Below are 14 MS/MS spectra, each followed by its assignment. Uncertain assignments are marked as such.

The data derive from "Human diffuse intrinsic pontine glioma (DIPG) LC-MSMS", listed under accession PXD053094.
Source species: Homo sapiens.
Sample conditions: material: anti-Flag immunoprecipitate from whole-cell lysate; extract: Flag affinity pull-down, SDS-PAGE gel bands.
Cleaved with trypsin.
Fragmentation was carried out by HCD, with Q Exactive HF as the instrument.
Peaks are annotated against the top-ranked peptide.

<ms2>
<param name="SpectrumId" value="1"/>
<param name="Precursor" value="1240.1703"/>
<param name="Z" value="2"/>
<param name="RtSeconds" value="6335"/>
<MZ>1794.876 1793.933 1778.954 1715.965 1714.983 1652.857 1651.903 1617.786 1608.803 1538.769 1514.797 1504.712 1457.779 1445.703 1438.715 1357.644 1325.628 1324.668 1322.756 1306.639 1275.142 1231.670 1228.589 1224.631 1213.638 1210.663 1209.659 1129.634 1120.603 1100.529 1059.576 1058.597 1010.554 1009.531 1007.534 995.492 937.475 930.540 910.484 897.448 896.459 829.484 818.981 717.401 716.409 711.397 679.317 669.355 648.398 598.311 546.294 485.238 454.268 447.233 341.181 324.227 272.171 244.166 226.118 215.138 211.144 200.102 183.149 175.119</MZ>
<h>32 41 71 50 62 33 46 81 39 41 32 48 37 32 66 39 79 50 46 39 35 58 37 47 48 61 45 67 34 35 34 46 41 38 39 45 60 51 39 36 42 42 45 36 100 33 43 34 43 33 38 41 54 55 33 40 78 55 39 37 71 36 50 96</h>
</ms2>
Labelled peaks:
175.119 → y1 +R
272.171 → y2 +P
896.459 → y8
1009.531 → y9 +I
1209.659 → y11 +SI
1322.756 → y12 +I
1651.903 → y15 +ESI
215.138 → b2 +TL
1231.670 → precursor-NH3++
1210.663 → y11 isotope
Ranking: {"TLLE[Carbamidomethyl]GSGLESIISIIHSSLAEPR": "35%"}

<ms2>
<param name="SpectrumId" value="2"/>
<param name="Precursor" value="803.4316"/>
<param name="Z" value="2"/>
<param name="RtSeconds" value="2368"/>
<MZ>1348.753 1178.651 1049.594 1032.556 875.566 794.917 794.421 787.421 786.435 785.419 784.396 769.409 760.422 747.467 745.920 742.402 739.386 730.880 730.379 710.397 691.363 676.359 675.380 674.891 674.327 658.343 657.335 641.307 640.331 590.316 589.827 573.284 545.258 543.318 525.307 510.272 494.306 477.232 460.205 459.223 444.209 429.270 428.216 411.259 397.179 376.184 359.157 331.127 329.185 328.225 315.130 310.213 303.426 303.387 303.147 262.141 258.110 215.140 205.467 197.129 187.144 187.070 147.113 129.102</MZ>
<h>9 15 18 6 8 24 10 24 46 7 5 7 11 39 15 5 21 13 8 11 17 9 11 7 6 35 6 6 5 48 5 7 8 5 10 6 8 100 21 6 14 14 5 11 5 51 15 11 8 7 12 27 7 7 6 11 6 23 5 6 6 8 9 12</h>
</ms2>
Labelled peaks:
147.113 → y1 +K
494.306 → y4 +PLH
747.467 → y6 +PR
875.566 → y7 +K
1049.594 → y8 +C[Propionamide]
525.307 → y8++
1178.651 → y9 +E
589.827 → y9++
1348.753 → y11 +GL
674.891 → y11++
710.397 → y12++ +A
745.920 → y13++ +A
187.070 → b2 +DA
258.110 → b3 +A
315.130 → b4 +G
428.216 → b5 +L
730.379 → b13++
129.102 → y1-H2O
794.421 → precursor-H2O++
794.917 → precursor-NH3++
730.880 → b13++ isotope
Ranking: {"DAAGLEC[Propionamide]KPRPLHK": "90%"}
PTMs: propionamide on C7; Backbone bonds with an ion: 10 of 13; Order not shown by the fragments: P9-R10, P11-H13

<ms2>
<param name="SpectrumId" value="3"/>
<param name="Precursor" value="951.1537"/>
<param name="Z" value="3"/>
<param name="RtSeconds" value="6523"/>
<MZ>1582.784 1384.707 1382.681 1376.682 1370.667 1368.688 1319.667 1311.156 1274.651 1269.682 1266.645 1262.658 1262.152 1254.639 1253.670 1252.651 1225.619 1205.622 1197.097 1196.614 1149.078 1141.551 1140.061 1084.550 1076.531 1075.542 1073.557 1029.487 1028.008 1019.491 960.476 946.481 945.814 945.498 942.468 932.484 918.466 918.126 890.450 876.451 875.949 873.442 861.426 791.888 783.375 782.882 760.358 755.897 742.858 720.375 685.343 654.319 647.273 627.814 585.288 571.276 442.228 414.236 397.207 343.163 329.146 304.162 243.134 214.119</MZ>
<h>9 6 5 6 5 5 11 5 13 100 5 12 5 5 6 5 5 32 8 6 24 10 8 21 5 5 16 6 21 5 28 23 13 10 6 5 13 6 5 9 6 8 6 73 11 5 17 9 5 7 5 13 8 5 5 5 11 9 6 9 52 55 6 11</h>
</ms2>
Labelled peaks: -
Ranking: unassigned

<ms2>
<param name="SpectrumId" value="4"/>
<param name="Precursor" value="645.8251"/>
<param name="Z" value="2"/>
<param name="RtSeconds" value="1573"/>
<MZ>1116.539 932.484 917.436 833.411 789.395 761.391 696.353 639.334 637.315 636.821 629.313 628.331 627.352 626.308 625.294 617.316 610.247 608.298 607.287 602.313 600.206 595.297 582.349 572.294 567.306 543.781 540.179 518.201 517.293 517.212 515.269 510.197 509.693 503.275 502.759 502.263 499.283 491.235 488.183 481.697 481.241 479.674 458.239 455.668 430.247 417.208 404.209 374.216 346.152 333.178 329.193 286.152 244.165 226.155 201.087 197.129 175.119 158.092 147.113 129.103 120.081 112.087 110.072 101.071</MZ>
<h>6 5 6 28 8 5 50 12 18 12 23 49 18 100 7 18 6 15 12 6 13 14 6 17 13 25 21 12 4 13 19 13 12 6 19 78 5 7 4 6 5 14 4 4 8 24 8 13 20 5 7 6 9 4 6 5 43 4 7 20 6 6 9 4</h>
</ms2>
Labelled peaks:
175.119 → y1 +R
374.216 → y3 +AQ
696.353 → y5 +H[Carbamidomethyl]Q
833.411 → y6 +H
417.208 → y6++
932.484 → y7 +V
515.269 → y8++ +P
543.781 → y9++ +G
572.294 → y10++ +G
458.239 → b5
595.297 → b6 +H
917.436 → b8 +H[Carbamidomethyl]Q
1116.539 → b10 +AQ
158.092 → y1-NH3
286.152 → y2-NH3
430.247 → a5
567.306 → a6
636.821 → precursor-H2O++
637.315 → precursor-NH3++
197.129 → int(PV)
101.071 → Q immonium
110.072 → H immonium
112.087 → R-NH3 immonium
120.081 → F immonium
Ranking: {"FGGPVHH[Carbamidomethyl]QAQR": "70%", "FGGPVH[Carbamidomethyl]HQAQR": "5%"}

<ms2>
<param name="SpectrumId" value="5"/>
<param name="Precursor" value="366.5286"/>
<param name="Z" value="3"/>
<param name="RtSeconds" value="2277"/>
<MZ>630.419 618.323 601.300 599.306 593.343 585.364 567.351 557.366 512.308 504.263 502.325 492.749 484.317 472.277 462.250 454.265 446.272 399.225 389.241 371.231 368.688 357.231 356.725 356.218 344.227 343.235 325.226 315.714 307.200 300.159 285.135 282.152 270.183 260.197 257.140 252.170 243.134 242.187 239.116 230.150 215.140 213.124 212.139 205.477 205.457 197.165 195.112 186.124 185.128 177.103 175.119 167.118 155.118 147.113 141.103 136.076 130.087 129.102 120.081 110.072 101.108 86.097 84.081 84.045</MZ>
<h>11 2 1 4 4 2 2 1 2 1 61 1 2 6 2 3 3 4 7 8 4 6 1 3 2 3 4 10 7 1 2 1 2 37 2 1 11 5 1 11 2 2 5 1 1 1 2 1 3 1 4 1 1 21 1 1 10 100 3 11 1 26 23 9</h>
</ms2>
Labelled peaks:
175.119 → y1 +R
462.250 → y3 +LC[Propionamide]
599.306 → y4 +H
300.159 → y4++
368.688 → y5++ +H
492.749 → y7++ +FT
618.323 → b5-H2O
86.097 → L/I immonium
110.072 → H immonium
120.081 → F immonium
Ranking: {"IFTHHLC[Propionamide]R": "40%"}

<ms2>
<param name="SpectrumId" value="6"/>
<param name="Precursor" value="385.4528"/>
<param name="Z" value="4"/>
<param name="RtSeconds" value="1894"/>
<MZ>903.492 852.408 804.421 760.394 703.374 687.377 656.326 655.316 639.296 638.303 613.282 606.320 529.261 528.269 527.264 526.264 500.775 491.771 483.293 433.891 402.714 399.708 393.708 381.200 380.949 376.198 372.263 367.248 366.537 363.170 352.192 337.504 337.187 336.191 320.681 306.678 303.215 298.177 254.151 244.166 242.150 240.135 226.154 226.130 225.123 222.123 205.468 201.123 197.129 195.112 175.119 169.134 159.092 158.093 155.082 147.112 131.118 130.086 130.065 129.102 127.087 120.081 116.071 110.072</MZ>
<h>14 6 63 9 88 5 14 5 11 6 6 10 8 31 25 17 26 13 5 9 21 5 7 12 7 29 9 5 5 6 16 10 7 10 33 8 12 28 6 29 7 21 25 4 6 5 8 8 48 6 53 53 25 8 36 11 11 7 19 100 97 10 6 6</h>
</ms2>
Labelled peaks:
147.112 → y1 +K
244.166 → y2 +P
372.263 → y3 +K
399.708 → y6++ +EWE[Dehydrated]
483.293 → b4
242.150 → b4++
129.102 → y1-H2O
130.086 → y1-NH3
226.154 → y2-H2O
240.135 → b2-H2O
337.187 → b3-H2O
852.408 → b7-H2O
380.949 → precursor-H2O++++
381.200 → precursor-NH3++++
159.092 → W immonium
Ranking: {"EKPKEEEWE[Dehydrated]KPK": "15%", "E[Dehydrated]KPKEEEWEKPK": "10%", "EKPKEEE[Dehydrated]WEKPK": "5%"}

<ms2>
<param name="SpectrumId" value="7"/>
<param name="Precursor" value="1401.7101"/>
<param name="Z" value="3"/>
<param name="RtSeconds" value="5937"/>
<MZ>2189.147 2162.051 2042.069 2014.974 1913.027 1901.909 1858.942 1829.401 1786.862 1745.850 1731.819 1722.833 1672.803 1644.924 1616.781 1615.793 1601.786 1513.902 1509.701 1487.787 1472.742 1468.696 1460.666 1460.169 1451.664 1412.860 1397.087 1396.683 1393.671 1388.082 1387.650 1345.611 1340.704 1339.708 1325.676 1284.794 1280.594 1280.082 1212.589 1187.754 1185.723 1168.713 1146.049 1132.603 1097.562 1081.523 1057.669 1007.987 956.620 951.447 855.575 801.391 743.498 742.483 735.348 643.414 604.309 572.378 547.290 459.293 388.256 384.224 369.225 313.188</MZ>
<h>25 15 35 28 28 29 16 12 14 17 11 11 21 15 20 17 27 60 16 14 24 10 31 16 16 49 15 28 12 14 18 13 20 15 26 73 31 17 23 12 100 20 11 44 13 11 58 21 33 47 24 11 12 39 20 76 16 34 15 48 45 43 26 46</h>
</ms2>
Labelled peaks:
388.256 → y4
459.293 → y5 +A
572.378 → y6 +L
643.414 → y7 +A
742.483 → y8 +V
855.575 → y9 +L
956.620 → y10 +T
1057.669 → y11 +T
1185.723 → y12 +Q
1284.794 → y13 +V
1412.860 → y14 +Q
1513.902 → y15 +T
1644.924 → y16 +M
1913.027 → y19 +N[Ammonia-loss]GN
2042.069 → y20 +E
2189.147 → y21 +F
313.188 → b3 +AIQ
384.224 → b4 +A
547.290 → b5 +Y
604.309 → b6 +G
735.348 → b7 +M
1097.562 → b10 +KPH
1212.589 → b11 +D
1325.676 → b12 +I
1472.742 → b13 +F
1601.786 → b14 +E
801.391 → b14++
1672.803 → b15 +A
1786.862 → b16 +N
1901.909 → b17 +D
951.447 → b17++
2014.974 → b18 +L
1007.987 → b18++
2162.051 → b19 +F
1081.523 → b19++
1146.049 → b20++ +E
1280.082 → b23++ +N[Ammonia-loss]GN
1345.611 → b24++ +M
1460.169 → b26++ +TQ
1509.701 → b27++ +V
1168.713 → y12-NH3
1451.664 → b26-NH3++
1280.594 → b23++ isotope
1460.666 → b26++ isotope
Ranking: {"AIQAYGMKPHDIFEANDLFEN[Ammonia-loss]GNMTQVQTTLVALAGLAK": "35%", "AIQAYGMKPHDIFEANDLFENGN[Ammonia-loss]MTQVQTTLVALAGLAK": "35%"}

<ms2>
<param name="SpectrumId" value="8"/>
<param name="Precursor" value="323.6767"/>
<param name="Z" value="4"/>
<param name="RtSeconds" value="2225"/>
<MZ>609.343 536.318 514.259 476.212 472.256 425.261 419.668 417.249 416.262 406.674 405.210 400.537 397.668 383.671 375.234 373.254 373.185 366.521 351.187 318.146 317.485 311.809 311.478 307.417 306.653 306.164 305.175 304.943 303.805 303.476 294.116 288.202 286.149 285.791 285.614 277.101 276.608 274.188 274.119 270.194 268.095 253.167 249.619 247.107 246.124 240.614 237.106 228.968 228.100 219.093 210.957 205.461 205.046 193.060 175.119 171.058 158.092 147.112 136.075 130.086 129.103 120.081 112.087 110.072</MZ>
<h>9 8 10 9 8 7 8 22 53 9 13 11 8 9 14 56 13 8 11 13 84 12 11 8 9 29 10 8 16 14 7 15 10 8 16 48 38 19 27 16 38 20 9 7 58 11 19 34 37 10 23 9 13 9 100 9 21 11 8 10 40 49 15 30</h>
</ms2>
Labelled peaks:
175.119 → y1 +R
288.202 → y2 +I
425.261 → y3 +H
609.343 → y5 +PS
305.175 → y5++
351.187 → b2 +RH[Carbamidomethyl]
306.653 → b4++ +FN
158.092 → y1-NH3
110.072 → H immonium
112.087 → R-NH3 immonium
120.081 → F immonium
Ranking: {"RH[Carbamidomethyl]FNAPSHIR": "45%", "[Carbamidomethyl]-RHFNAPSHIR": "25%"}

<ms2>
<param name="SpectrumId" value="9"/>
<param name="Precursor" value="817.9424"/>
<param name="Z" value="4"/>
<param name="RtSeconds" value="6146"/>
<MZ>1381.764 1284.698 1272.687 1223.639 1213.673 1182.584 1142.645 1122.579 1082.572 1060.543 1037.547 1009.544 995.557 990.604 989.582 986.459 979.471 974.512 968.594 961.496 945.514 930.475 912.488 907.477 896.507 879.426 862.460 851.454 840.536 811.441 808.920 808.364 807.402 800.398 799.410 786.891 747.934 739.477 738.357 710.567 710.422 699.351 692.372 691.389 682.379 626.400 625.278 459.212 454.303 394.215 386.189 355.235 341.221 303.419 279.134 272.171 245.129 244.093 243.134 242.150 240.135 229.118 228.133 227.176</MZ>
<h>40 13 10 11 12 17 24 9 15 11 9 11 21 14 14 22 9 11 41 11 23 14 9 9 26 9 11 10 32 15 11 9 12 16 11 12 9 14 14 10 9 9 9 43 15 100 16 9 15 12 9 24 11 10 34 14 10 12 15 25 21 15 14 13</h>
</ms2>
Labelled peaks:
626.400 → y6
739.477 → y7 +L
840.536 → y8 +T
968.594 → y10 +GA
1142.645 → y11 +C[Propionamide]
1213.673 → y12 +A
1284.698 → y13 +A
1381.764 → y14 +P
691.389 → y14++
747.934 → y15++ +I
242.150 → b3 +AAV
355.235 → b4 +L
454.303 → b5 +V
710.422 → b7 +QQ
896.507 → b8 +W
995.557 → b9 +V
682.379 → y14-H2O++
227.176 → int(LI)
228.133 → int(VQ)
240.135 → int(PAA)
243.134 → int(EL)
341.221 → int(LVQ)
459.212 → int(DTEL)
Ranking: {"AAVLVQQWVSYADTELIPAAC[Propionamide]GATLPALGLR": "90%"}
PTMs: propionamide on C21; Backbone bonds with an ion: 15 of 30; Order not shown by the fragments: A1-V3, S10-L16, G22-A23, P26-R31

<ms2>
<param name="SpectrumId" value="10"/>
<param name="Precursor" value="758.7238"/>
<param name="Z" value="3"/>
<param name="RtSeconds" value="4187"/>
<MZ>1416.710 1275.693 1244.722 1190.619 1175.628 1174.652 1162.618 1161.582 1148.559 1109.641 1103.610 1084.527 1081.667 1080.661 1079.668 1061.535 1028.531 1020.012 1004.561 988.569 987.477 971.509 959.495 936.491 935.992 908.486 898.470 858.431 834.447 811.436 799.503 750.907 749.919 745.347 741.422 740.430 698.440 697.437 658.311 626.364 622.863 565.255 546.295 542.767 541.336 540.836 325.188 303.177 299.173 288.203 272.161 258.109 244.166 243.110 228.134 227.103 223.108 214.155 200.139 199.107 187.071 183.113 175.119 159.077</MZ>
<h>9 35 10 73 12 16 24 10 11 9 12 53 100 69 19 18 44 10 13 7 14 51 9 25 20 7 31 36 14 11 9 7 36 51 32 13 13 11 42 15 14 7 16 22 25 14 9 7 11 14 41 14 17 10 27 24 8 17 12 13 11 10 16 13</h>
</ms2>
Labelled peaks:
175.119 → y1 +R
303.177 → y2 +Q
658.311 → y5 +PEE
745.347 → y6 +S
858.431 → y7 +L
987.477 → y8 +E
1084.527 → y9 +P
542.767 → y9++
959.495 → y17++
187.071 → b2 +GE
258.109 → b3 +A
626.364 → b6 +VLR
1190.619 → b12
1416.710 → b14 +PE
159.077 → a2
1162.618 → a12
Ranking: {"GEAVLRPGLD[Dehydrated]AEPELSPEEQR": "60%", "GEAVLRPGLDAE[Dehydrated]PELSPEEQR": "25%"}

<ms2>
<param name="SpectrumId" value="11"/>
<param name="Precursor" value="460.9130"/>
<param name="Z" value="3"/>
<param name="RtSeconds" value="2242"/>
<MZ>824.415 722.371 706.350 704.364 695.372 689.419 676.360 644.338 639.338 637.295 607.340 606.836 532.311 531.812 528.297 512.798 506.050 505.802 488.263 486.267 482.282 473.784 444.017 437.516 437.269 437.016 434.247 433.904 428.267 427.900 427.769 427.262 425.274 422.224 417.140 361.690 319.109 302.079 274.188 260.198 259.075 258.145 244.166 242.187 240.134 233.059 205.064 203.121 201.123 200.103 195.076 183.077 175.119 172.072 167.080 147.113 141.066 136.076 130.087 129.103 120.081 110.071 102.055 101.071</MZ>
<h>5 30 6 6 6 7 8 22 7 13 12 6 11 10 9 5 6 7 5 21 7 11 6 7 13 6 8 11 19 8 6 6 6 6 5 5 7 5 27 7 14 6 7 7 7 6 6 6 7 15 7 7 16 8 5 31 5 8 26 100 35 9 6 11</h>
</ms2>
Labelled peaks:
147.113 → y1 +K
488.263 → y3 +FH[Carbamidomethyl]
722.371 → y5 +PH
361.690 → y5++
482.282 → y7++ +LK
531.812 → y8++ +V
172.072 → b2 +NG
319.109 → b3 +M[Oxidation]
129.103 → y1-H2O
130.087 → y1-NH3
302.079 → b3-NH3
110.071 → H immonium
120.081 → F immonium
532.311 → y8++ isotope
Ranking: {"NGM[Oxidation]VLKPHFH[Carbamidomethyl]K": "65%", "NGM[Oxidation]VLKPH[Carbamidomethyl]FHK": "5%"}

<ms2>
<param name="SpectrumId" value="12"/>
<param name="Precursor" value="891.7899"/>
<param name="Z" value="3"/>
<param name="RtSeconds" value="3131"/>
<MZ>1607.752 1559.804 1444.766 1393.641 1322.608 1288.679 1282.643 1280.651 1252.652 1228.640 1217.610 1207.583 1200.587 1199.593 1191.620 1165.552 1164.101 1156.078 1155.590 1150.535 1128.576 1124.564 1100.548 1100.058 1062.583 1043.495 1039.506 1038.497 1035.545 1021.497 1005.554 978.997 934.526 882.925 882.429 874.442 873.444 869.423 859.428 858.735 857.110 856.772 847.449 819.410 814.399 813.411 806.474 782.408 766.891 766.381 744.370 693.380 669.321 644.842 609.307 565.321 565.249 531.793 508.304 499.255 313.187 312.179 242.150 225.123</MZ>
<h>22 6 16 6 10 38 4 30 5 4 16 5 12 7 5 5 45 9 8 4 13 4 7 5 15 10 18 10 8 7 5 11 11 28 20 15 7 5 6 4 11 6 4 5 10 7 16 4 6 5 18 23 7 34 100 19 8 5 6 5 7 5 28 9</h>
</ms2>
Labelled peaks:
312.179 → y2 +HR
508.304 → y4 +PV
565.321 → y5 +G
693.380 → y6 +Q
806.474 → y7 +L
934.526 → y8 +Q
1005.554 → y9 +A
1062.583 → y10 +G
531.793 → y10++
1191.620 → y11 +E
1288.679 → y12 +P
644.842 → y12++
1444.766 → y14 +GV
1559.804 → y15 +D
1280.651 → y24++
242.150 → b2 +IQ
313.187 → b3 +A
499.255 → b5 +GE
1207.583 → y23-H2O++
225.123 → b2-NH3
Ranking: {"IQAGEIGE[Carbamidomethyl]MKDGVPEGAQLQGPVHR": "30%", "IQAGEIGEMK[Carbamidomethyl]DGVPEGAQLQGPVHR": "20%", "IQAGEIGEM[Carbamidomethyl]KDGVPEGAQLQGPVHR": "15%"}

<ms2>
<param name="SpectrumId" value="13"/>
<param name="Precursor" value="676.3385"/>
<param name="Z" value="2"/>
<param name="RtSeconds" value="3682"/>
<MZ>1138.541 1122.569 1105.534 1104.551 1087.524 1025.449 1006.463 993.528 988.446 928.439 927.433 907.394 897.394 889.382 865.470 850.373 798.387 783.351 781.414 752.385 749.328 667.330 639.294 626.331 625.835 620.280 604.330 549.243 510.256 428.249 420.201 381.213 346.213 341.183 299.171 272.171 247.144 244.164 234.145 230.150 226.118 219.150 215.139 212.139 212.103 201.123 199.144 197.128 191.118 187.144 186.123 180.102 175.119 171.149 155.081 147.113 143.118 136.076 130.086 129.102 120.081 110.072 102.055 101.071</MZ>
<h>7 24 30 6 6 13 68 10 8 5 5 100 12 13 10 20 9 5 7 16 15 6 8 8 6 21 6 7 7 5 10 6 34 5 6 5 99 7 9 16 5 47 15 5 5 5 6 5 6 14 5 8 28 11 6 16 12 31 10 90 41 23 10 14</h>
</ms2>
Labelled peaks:
175.119 → y1 +R
420.201 → y3 +AC[Propionamide]
549.243 → y4 +E
620.280 → y5 +A
749.328 → y6 +E
850.373 → y7 +T
907.394 → y8 +G
1006.463 → y9 +V
1105.534 → y10 +V
247.144 → b2 +VF
346.213 → b3 +V
889.382 → y8-H2O
988.446 → y9-H2O
1087.524 → y10-H2O
219.150 → a2
667.330 → precursor-H2O++
171.149 → int(VV-CO)
199.144 → int(VV)
102.055 → E immonium
120.081 → F immonium
Ranking: {"VFVVGTEAEAC[Propionamide]R": "75%"}

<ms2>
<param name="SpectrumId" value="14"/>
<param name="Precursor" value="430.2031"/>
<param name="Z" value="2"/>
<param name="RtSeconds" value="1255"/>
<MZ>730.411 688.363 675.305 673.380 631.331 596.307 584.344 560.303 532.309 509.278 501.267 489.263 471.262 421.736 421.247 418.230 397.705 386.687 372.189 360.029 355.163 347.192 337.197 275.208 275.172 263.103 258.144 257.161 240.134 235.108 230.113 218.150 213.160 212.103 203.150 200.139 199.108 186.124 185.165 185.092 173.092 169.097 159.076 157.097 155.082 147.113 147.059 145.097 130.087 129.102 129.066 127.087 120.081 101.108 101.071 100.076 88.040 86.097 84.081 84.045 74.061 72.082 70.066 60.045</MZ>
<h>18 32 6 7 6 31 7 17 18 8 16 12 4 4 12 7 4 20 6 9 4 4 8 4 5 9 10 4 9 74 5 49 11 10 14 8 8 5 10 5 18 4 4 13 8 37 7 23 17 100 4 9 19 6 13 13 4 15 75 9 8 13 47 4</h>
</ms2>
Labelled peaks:
147.113 → y1 +K
501.267 → y4 +PQE
386.687 → y6++ +PC[Propionamide]
185.092 → b2 +SP
129.102 → y1-H2O
130.087 → y1-NH3
258.144 → y2-H2O
60.045 → a1
157.097 → a2
70.066 → P immonium
84.045 → E-H2O immonium
84.081 → K-NH3 immonium
101.071 → Q immonium
101.108 → K immonium
Ranking: {"SPC[Propionamide]PQEK": "70%"}